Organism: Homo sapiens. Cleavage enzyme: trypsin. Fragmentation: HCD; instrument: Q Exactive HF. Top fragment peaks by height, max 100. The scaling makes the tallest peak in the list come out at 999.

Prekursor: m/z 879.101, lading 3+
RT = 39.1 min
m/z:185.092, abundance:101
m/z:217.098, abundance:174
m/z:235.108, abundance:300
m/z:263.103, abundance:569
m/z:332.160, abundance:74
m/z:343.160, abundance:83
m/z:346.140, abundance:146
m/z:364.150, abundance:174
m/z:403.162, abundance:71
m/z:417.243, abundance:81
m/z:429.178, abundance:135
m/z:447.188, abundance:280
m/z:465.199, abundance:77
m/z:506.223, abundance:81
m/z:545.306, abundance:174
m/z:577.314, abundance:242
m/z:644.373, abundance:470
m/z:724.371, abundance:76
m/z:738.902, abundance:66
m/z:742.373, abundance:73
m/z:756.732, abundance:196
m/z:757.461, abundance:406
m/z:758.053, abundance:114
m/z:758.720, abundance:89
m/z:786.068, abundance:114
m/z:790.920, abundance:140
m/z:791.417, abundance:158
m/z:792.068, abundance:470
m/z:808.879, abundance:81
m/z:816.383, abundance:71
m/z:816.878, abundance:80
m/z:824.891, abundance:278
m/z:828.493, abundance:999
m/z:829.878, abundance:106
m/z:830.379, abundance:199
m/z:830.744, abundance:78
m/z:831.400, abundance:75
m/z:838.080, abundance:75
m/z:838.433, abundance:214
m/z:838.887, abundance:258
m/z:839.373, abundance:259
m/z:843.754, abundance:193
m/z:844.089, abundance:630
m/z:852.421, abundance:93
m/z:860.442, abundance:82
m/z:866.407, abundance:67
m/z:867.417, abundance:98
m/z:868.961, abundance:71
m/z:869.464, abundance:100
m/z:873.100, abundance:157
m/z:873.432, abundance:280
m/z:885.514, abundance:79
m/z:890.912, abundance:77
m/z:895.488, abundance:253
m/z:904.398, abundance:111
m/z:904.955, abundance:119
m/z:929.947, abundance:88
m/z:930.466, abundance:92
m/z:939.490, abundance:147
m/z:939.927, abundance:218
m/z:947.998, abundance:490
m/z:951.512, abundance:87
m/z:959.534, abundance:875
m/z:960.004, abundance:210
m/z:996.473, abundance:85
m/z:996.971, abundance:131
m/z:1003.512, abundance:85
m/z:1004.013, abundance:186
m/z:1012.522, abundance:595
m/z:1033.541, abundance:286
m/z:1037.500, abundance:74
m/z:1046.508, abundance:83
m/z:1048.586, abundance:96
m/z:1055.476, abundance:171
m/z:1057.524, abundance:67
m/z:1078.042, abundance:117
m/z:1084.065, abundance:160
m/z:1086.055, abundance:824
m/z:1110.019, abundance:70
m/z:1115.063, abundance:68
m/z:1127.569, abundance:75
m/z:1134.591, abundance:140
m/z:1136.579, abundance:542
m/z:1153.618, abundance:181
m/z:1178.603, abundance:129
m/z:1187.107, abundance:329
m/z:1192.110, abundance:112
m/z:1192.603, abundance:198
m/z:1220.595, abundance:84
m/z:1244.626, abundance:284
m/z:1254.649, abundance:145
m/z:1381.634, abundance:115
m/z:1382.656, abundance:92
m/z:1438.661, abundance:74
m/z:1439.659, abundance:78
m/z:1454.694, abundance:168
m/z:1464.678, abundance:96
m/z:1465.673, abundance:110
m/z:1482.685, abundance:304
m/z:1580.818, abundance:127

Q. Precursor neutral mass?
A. 2634.281 Da. Working: subtract the proton mass 1.00728 from the m/z, then multiply by 3.

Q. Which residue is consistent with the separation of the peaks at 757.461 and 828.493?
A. The distance between the peaks is 71.032, which fits the residue mass of alanine (A), 71.037.

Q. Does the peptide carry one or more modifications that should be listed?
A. Yes, list carbamidomethylation on H14.

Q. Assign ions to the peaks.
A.
y3 +LER 417.24
y4 +Q 545.31
y5 +V 644.37
y6 +L 757.46
y7 +A 828.49
y8 +M 959.53
y9 +H[Carbamidomethyl] 1153.62
y9^2 577.31
y10 +T 1254.65
y13 +PTQ 1580.82
y13^2 790.92
y14^2 +R 868.96
y16^2 +SA 948.00
y17^2 +E 1012.52
y18^2 +F 1086.06
y19^2 +T 1136.58
y19^3 758.05
y20^2 +T 1187.11
y21^2 +D 1244.63
b2 +FD 263.10
b3 +T 364.15
b4 +T 465.20
b9 1055.48
b12 +PTQ 1381.63
b13 +T 1482.69
b14^2 +H[Carbamidomethyl] 838.89
b15^2 +M 904.40
b16^2 +A 939.93
b17^2 +L 996.47
b19^2 +VQ 1110.02
y14-NH3^2 860.44
y15-H2O^2 895.49
y16-NH3^2 939.49
y17-H2O^2 1003.51
y17-NH3^2 1004.01
y19-H2O^2 1127.57
y20-NH3^2 1178.60
b3-H2O 346.14
b4-H2O 447.19
b13-H2O 1464.68
b13-NH3 1465.67
b14-H2O^2 829.88
b14-NH3^2 830.38
b18-NH3^2 1037.50
a2 235.11
a13 1454.69
precursor-H2O^3 873.10
precursor-NH3^3 873.43
y13^2 iso1 791.42
y14^2 iso1 869.46
b17^2 iso1 996.97

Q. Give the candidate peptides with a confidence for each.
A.
#1 FDTTFESARPTQTH[Carbamidomethyl]MALVQLER, 90%